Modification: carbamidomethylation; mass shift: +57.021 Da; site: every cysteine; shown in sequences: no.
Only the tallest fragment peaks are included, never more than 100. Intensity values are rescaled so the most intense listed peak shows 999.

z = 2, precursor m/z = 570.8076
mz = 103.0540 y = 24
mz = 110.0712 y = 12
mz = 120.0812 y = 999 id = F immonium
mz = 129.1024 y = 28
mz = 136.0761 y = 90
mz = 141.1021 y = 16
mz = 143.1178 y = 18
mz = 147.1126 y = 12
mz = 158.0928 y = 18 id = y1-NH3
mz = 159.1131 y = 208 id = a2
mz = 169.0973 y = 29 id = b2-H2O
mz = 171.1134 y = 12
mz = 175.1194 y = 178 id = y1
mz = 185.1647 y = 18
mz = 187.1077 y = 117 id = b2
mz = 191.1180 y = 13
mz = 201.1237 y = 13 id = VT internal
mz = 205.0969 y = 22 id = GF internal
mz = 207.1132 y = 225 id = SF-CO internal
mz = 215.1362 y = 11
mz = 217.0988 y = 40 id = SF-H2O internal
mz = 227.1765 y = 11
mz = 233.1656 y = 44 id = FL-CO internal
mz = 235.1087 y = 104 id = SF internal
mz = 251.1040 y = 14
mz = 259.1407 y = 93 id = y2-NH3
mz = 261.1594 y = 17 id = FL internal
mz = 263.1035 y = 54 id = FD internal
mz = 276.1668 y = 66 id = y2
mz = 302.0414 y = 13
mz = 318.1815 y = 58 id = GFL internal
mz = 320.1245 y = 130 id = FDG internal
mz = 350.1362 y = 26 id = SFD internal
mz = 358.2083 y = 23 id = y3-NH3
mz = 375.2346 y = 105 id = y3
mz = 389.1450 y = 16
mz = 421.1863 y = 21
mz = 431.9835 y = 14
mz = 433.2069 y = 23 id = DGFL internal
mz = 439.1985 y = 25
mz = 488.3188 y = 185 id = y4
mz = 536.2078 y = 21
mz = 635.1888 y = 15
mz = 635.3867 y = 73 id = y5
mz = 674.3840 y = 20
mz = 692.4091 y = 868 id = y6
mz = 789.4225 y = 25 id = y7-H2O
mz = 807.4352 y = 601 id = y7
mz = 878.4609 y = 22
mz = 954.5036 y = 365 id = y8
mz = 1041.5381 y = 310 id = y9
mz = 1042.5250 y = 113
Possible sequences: {"VSFDGFLVTR": 0.99}
Modifications: none; Cleavages seen: 9 of 9; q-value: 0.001; Observed mass: 1139.601 Da; Order taken from the database: none

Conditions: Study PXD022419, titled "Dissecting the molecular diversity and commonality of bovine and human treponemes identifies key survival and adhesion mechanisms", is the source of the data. Cleaved with trypsin. The spectra were recorded on Q Exactive.